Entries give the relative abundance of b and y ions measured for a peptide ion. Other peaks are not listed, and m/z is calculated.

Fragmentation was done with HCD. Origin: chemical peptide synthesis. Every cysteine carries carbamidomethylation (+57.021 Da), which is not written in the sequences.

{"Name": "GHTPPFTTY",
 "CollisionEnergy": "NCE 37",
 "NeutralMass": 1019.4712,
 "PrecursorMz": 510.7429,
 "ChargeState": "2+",
 "mass": [182.081, 195.088, 245.624, 283.129, 296.135, 393.188, 482.232, 490.241, 628.298, 637.309, 738.357, 839.405],
 "height": [999, 569, 30, 509, 360, 110, 70, 90, 10, 130, 50, 10],
 "label": ["y1", "b2", "b5 2+", "y2", "b3", "b4", "y8 2+", "b5", "y5", "b6", "b7", "b8"]}

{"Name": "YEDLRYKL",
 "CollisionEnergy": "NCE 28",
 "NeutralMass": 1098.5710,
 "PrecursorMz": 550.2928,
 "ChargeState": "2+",
 "mass": [132.102, 260.197, 293.113, 346.726, 404.240, 408.140, 423.260, 468.761, 484.745, 579.361, 692.445, 807.472, 840.389, 936.515, 968.484],
 "height": [230, 60, 450, 50, 80, 200, 50, 100, 200, 90, 350, 999, 110, 400, 150],
 "label": ["y1", "y2", "b2", "y5 2+", "y6 2+", "b3", "y3", "y7 2+", "b7 2+", "y4", "y5", "y6", "b6", "y7", "b7"]}

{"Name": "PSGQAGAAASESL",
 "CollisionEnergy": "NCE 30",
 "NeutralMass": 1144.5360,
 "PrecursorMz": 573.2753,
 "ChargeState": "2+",
 "mass": [132.102, 185.092, 219.134, 370.172, 435.209, 441.209, 498.231, 506.246, 569.268, 577.283, 640.305, 711.342, 798.374, 927.417, 1014.449],
 "height": [430, 80, 999, 230, 100, 190, 90, 80, 310, 70, 350, 380, 160, 250, 90],
 "label": ["y1", "b2", "y2", "b4", "y4", "b5", "b6", "y5", "b7", "y6", "b8", "b9", "b10", "b11", "b12"]}

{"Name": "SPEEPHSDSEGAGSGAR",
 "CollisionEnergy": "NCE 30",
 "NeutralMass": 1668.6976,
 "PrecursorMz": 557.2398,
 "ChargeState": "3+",
 "mass": [175.119, 185.092, 224.119, 259.638, 288.148, 303.178, 314.135, 339.148, 382.664, 390.210, 440.178, 443.177, 447.231, 483.694, 497.215, 518.268, 540.230, 548.215, 565.745, 575.290, 576.726, 612.244, 614.271, 640.755, 677.289, 678.792, 704.332, 743.314, 791.364, 791.840, 879.348, 906.391, 966.380, 993.423, 1095.422, 1130.482, 1152.444, 1227.535],
 "height": [46, 384, 31, 15, 31, 123, 184, 123, 31, 184, 184, 154, 876, 92, 15, 231, 15, 184, 292, 876, 215, 61, 999, 15, 61, 123, 169, 630, 231, 246, 46, 154, 31, 261, 46, 31, 31, 31],
 "label": ["y1", "b2", "y5 2+", "y6 2+", "y7 2+", "y3", "b3", "b6 2+", "b7 2+", "y4", "b8 2+", "b4", "y5", "b9 2+", "y11 2+", "y6", "b5", "b10 2+", "y12 2+", "y7", "b11 2+", "b12 2+", "y13 2+", "b13 2+", "b6", "y14 2+", "y8", "y15 2+", "y9", "y16 2+", "b8", "y10", "b9", "y11", "b10", "y12", "b11", "y13"]}

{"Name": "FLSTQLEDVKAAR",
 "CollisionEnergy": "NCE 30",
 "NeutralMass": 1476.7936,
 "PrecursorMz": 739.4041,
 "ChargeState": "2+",
 "mass": [175.119, 246.156, 261.160, 317.193, 348.192, 445.288, 449.239, 451.259, 515.288, 544.357, 565.812, 577.298, 609.328, 659.383, 665.870, 690.382, 788.426, 901.510, 934.452, 1029.569, 1033.520, 1130.616, 1217.648, 1303.689, 1330.733],
 "height": [210, 90, 579, 230, 170, 230, 40, 60, 80, 310, 300, 120, 999, 380, 270, 50, 779, 869, 30, 410, 20, 290, 889, 30, 20],
 "label": ["y1", "y2", "b2", "y3", "b3", "y4", "b4", "y8 2+", "y9 2+", "y5", "y10 2+", "b5", "y11 2+", "y6", "y12 2+", "b6", "y7", "y8", "b8", "y9", "b9", "y10", "y11", "b12", "y12"]}

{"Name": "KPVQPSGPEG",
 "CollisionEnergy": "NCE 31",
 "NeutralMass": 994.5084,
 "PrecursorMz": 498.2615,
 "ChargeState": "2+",
 "mass": [226.155, 302.135, 325.223, 347.698, 359.156, 396.224, 446.188, 453.282, 460.745, 543.241, 550.335, 637.367, 671.299, 694.388, 920.484],
 "height": [80, 220, 140, 50, 100, 230, 20, 230, 160, 390, 20, 140, 30, 999, 20],
 "label": ["b2", "y3", "b3", "b7 2+", "y4", "b8 2+", "y5", "b4", "b9 2+", "y6", "b5", "b6", "y7", "b7", "b9"]}

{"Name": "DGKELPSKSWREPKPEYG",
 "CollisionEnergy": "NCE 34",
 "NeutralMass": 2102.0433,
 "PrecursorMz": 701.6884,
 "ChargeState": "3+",
 "mass": [173.056, 239.103, 301.151, 430.193, 465.198, 543.277, 581.288, 593.293, 688.852, 690.346, 707.360, 732.367, 780.894, 819.934, 837.436, 855.457, 901.957, 932.981, 975.489, 1161.569, 1248.601, 1376.696, 1463.728],
 "height": [60, 390, 230, 799, 699, 370, 30, 50, 90, 130, 60, 90, 999, 170, 270, 40, 270, 40, 60, 60, 160, 30, 30],
 "label": ["b2", "y2", "b3", "b4", "y4", "b5", "y9 2+", "y5", "y11 2+", "y6", "b12 2+", "y12 2+", "y13 2+", "b14 2+", "y14 2+", "b8", "y15 2+", "b16 2+", "y8", "y9", "y10", "y11", "y12"]}